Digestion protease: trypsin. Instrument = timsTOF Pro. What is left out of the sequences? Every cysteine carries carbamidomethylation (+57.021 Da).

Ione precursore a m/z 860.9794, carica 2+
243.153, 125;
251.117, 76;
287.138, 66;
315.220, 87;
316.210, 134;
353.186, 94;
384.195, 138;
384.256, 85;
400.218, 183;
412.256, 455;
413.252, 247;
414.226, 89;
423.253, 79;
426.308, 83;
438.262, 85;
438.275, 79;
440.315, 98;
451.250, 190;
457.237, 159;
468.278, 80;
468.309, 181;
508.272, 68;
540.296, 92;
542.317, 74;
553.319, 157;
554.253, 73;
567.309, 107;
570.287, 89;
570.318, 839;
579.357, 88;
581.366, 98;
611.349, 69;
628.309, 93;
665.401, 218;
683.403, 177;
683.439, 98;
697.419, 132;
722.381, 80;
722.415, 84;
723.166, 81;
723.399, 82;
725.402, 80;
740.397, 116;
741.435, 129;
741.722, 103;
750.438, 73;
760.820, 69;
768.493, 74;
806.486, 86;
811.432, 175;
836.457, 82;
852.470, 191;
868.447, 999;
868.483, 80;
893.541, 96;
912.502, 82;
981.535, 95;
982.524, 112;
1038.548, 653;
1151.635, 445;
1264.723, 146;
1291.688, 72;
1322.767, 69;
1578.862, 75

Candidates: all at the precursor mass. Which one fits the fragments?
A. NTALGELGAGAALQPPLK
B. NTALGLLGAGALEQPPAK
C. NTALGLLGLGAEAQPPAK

Selected: C, NTALGLLGLGAEAQPPAK. b and y ions that find a matching peak: 4 for A, 11 for B and 14 for C.

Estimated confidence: 99%
Peak annotations: 412.256 y4, 611.349 y6, 740.397 y7, 811.432 y8, 868.447 y9, 981.535 y10, 1038.548 y11, 1151.635 y12, 1264.723 y13, 287.138 b3, 400.218 b4, 457.237 b5, 570.318 b6, 683.403 b7, 722.381 y7-H2O, 567.309 y12-H2O²⁺, 665.401 b7-H2O, 722.415 b8-H2O, 723.399 b8-NH3, 1291.688 b14-H2O, 852.470 parent-NH3²⁺